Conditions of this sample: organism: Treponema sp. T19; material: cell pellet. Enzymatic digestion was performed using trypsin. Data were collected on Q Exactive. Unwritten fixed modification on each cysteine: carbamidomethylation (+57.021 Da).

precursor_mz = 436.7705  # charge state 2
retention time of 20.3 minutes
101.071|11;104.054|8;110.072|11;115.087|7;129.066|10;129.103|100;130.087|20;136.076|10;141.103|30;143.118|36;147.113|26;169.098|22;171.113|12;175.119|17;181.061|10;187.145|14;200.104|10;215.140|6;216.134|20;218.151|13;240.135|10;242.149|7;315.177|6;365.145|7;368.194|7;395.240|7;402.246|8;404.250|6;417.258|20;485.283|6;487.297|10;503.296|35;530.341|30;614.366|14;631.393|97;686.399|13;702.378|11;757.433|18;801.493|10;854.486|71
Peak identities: {"147.11": "y1 +K", "417.26": "y3 +NR", "530.34": "y4 +L", "631.39": "y5 +T", "801.49": "y7 +GI", "129.07": "b2 +AG", "242.15": "b3 +I", "129.10": "y1-H2O", "130.09": "y1-NH3", "614.37": "y5-NH3", "101.07": "a2", "485.28": "int TLNR"}
Sequences that fit:
#1 AGITLNRK (prob. 0.99)
Modifications: none
Precursor mass error: +2.9 ppm
From protein: Large ribosomal subunit protein bL20 (rplT, A0AA87NMC5)
Position in protein: 86-93
Measured neutral mass: 871.526 Da
Residues the ladder does not order: N6-R7